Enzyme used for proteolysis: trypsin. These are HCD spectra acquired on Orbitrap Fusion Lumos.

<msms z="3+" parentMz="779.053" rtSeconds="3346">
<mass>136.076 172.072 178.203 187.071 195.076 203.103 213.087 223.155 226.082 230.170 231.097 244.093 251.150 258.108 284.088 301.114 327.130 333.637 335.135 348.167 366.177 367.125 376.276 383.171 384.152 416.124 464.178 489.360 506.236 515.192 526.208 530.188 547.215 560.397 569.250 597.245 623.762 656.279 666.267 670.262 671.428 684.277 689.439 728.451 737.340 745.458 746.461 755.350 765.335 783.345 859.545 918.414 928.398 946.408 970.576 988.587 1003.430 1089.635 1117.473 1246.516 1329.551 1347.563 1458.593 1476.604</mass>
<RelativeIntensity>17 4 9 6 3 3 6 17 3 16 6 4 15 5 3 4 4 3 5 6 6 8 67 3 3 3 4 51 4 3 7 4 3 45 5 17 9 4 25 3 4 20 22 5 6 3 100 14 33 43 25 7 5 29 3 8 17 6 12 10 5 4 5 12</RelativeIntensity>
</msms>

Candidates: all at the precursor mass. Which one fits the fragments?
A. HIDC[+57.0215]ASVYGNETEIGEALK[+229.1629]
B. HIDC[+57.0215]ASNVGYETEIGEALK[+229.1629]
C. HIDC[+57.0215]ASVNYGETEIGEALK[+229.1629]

HIDC[+57.0215]ASVYGNETEIGEALK[+229.1629] (A). Per candidate, the matched b and y ions number 21 for A, 18 for B and 19 for C.

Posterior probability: 0.99
Assignments: 136.08 is imm. Y | 172.07 is internal GN | 187.07 is internal GE | 203.10 is internal ET-CO | 213.09 is internal ET-H2O | 223.16 is a2+ | 226.08 is internal NE-H2O | 230.17 is intact tag | 231.10 is internal ET | 244.09 is internal NE | 251.15 is b2+ | 258.11 is internal GEA | 301.11 is internal GNE | 333.64 is b6-H2O++ | 335.14 is internal YGN | 348.17 is b3-H2O+ | 366.18 is b3+ | 376.28 is y1+ | 383.17 is b7-H2O++ | 464.18 is internal YGNE | 489.36 is y2+ | 526.21 is b4+ | 560.40 is y3+ | 569.25 is a5+ | 597.25 is b5+ | 623.76 is b11++ | 656.28 is a6+ | 666.27 is b6-H2O+ | 671.43 is y4-H2O+ | 684.28 is b6+ | 689.44 is y4+ | 728.45 is y5-H2O+ | 746.46 is y5+ | 755.35 is a7+ | 765.34 is b7-H2O+ | 783.35 is b7+ | 859.55 is y6+ | 918.41 is a8+ | 928.40 is b8-H2O+ | 946.41 is b8+ | 970.58 is y7-H2O+ | 988.59 is y7+ | 1003.43 is b9+ | 1089.64 is y8+ | 1117.47 is b10+ | 1246.52 is b11+ | 1329.55 is b12-H2O+ | 1347.56 is b12+ | 1458.59 is b13-H2O+ | 1476.60 is b13+